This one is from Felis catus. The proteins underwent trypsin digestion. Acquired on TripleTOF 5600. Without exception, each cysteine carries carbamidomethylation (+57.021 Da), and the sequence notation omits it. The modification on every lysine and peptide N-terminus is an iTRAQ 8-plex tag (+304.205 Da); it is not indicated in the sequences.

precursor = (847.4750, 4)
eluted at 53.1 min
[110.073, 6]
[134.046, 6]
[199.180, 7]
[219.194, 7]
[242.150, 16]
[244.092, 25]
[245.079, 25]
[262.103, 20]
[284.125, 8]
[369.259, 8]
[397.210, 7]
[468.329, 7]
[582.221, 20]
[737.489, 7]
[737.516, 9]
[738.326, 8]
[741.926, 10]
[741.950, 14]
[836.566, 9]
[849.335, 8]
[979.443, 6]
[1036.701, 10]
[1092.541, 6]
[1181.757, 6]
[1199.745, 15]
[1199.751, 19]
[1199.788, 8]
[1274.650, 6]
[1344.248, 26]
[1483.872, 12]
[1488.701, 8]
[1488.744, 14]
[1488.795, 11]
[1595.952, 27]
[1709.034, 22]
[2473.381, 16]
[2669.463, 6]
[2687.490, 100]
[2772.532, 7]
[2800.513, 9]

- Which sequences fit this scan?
  1) KVVTYPGELLLQGVHDDVDIVLLQD: 99%

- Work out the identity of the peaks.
  y1 = 134.046, y2 = 262.103, b1 = 737.516, b1++ = 369.259, b2 = 836.566, b3++ = 468.329, b4 = 1036.701, b5 = 1199.751, b8++ = 741.950, b9 = 1595.952, b10 = 1709.034, b17 = 2473.381, b19 = 2687.490, b19++ = 1344.248, y2-H2O = 244.092, y2-NH3 = 245.079, b5-H2O = 1181.757, b19-H2O = 2669.463, internal-LQ = 242.150, internal-PGE = 284.125, internal-PGEL = 397.210, H immonium = 110.073

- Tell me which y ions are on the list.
  y1 and y2.

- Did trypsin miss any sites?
  Cleavage was missed after K1, for a total of 1.

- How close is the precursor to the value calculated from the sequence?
  The computed m/z is 847.4812; the error is therefore -7.4 ppm.